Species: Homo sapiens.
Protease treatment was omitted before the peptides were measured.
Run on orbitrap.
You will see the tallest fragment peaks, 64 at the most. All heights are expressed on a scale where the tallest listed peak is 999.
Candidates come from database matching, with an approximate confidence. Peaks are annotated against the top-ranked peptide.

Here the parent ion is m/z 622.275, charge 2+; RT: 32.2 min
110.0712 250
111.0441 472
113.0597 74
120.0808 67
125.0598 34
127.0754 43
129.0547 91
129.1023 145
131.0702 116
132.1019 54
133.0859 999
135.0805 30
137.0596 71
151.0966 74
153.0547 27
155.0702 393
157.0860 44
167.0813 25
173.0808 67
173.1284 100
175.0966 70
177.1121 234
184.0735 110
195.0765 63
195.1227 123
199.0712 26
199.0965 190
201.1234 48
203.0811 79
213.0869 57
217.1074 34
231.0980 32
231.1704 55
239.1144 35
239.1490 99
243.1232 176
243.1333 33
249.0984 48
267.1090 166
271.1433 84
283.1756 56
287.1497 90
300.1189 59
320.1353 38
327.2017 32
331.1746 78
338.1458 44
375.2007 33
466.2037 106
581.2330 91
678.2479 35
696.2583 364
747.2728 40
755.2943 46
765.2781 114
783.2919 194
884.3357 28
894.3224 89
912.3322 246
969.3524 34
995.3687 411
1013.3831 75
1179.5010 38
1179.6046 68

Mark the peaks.
132.1019 = y1 | 231.1704 = y2 | 267.1090 = b2 | 338.1458 = b3 | 466.2037 = b4 | 581.2330 = b5 | 696.2583 = b6 | 783.2919 = b7 | 912.3322 = b8 | 1013.3831 = b9 | 249.0984 = b2-18 | 320.1353 = b3-18 | 678.2479 = b6-18 | 765.2781 = b7-18 | 894.3224 = b8-18 | 995.3687 = b9-18 | 239.1144 = a2 | 755.2943 = a7 | 884.3357 = a8 | 110.0712 = H immonium

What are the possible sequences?
1) HEAQDDSETVL (confident, 99%)

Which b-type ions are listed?
b2, b3, b4, b5, b6, b7, b8 and b9.

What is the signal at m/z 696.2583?
The ion observed at m/z 696.2583 is b6. It represents the first 6 residues (HEAQDD), charge 1+.